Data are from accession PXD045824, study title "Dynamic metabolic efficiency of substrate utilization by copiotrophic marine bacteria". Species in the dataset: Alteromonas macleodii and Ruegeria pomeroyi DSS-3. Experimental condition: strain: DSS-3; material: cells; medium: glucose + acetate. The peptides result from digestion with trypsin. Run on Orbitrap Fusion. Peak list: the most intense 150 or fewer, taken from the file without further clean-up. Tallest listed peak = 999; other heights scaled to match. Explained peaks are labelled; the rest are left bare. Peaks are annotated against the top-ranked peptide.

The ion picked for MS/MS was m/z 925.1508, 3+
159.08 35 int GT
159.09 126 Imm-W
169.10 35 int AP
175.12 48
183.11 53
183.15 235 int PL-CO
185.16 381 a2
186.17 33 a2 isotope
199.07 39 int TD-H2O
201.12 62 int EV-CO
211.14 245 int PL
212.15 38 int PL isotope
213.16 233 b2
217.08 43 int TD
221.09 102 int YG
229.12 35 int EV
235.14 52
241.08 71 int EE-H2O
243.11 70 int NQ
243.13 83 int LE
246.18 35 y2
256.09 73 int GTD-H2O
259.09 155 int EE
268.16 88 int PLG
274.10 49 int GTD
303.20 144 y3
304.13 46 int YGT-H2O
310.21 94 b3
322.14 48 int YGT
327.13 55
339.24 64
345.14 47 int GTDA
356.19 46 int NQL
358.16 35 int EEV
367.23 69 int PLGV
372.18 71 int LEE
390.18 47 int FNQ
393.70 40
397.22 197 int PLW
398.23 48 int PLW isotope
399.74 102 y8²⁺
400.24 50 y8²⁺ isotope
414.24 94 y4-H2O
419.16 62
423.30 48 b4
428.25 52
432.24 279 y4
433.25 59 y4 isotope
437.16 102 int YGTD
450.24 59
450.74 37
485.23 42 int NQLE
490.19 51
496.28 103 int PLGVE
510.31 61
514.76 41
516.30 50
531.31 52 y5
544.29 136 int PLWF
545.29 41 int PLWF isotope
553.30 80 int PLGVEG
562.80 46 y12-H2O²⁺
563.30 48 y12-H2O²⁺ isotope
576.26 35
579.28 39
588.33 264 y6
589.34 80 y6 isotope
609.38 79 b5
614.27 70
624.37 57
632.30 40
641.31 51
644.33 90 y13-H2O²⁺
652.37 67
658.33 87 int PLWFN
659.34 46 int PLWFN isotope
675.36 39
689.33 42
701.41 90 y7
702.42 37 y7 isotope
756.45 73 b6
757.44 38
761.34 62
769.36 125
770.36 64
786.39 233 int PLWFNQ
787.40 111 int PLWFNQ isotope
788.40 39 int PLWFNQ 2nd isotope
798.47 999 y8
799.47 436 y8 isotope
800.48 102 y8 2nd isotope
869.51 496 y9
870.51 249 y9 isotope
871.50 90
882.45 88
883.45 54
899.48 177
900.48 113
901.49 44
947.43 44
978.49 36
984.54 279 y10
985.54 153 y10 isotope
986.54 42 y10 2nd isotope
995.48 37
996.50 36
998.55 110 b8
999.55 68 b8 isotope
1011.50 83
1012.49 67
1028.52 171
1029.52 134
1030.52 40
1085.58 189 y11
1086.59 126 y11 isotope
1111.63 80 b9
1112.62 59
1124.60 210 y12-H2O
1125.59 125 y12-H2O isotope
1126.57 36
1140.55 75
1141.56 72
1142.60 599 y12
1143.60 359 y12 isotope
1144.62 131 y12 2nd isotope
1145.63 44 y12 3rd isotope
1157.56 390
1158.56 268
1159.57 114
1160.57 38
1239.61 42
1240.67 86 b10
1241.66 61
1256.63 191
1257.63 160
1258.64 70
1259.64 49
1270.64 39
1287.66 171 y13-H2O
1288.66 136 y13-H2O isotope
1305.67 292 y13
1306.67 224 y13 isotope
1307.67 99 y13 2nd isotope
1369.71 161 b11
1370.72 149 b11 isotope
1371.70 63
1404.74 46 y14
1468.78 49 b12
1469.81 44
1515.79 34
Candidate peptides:
#1 IVPLWFNQLEEVYGTDAPLGVEGVK	high
PTMs: none; Cleavages seen: 21 of 24; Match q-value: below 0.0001; Source protein: Thioredoxin reductase (trxB, Q5LUZ9); Position in protein: 197-221; Protein's organism: Ruegeria pomeroyi; Order taken from the database: I1-V2, N7-Q8, V24-K25